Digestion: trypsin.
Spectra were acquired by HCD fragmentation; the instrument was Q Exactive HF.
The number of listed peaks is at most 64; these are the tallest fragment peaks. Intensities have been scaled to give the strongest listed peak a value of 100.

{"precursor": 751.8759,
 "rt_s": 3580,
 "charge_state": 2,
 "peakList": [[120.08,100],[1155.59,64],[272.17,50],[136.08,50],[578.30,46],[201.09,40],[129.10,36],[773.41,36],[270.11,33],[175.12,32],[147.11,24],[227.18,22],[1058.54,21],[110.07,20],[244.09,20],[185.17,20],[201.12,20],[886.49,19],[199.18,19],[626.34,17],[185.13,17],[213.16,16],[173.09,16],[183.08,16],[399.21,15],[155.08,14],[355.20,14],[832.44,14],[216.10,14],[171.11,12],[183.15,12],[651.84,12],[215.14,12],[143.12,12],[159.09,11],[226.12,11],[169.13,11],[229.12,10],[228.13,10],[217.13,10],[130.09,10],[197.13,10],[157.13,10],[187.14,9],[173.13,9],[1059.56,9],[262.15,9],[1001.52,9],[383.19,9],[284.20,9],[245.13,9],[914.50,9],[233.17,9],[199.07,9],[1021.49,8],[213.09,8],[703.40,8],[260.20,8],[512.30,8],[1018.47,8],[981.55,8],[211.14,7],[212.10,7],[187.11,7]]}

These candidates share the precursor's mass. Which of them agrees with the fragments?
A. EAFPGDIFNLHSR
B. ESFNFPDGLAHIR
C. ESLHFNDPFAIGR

Pick A, EAFPGDIFNLHSR. Matched b and y fragment ions: 13 for A, 1 for B and 1 for C.

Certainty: 0.99
Marked peaks: 120.08 [imm(F)] | 1155.59 [y10] | 578.30 [y10^2] | 201.09 [b2] | 773.41 [y6] | 270.11 [int PGD] | 175.12 [y1] | 1058.54 [y9] | 110.07 [imm(H)] | 201.12 [int DI-CO] | 886.49 [y7] | 626.34 [y5] | 173.09 [a2] | 183.08 [b2-H2O] | 399.21 [y3] | 155.08 [int PG] | 651.84 [y11^2] | 229.12 [int DI] | 228.13 [int NL] | 217.13 [int FP-CO] | 262.15 [y2] | 1001.52 [y8] | 383.19 [int PGDI] | 245.13 [int FP] | 512.30 [y4]